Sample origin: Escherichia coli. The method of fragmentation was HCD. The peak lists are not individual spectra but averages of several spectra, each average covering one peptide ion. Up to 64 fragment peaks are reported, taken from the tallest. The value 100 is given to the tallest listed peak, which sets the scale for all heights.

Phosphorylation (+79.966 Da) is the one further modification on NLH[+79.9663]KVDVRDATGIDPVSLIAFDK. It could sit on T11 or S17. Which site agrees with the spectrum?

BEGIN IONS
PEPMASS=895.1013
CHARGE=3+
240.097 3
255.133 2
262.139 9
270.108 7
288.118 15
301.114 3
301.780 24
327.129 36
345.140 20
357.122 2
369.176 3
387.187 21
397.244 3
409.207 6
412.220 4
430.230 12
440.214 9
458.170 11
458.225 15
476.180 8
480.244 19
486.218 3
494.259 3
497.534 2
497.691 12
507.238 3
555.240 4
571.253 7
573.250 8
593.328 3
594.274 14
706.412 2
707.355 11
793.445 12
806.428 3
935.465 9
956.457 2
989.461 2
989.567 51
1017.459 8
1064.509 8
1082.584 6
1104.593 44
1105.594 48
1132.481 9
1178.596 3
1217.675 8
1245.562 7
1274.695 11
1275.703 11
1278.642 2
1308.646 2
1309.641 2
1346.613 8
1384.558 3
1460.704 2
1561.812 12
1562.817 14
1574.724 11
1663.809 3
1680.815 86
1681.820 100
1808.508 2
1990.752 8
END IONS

The location is T11: NLH[+79.9663]KVDVRDAT[+79.9663]GIDPVSLIAFDK. The signal assigned to y7 at 793.445, y9 at 989.567 and y10 at 1104.593 is compatible with T11 and not with S17.

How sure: confident
Peak identities: 262.139 y2, 397.244 int PVSL, 409.207 y3, 480.244 y4, 555.240 b4-H2O, 573.250 b4, 593.328 y5, 706.412 y6, 793.445 y7, 989.567 y9, 1104.593 y10, 1105.594 y10 M+1, 1217.675 y11, 1274.695 y12, 1275.703 y12 M+1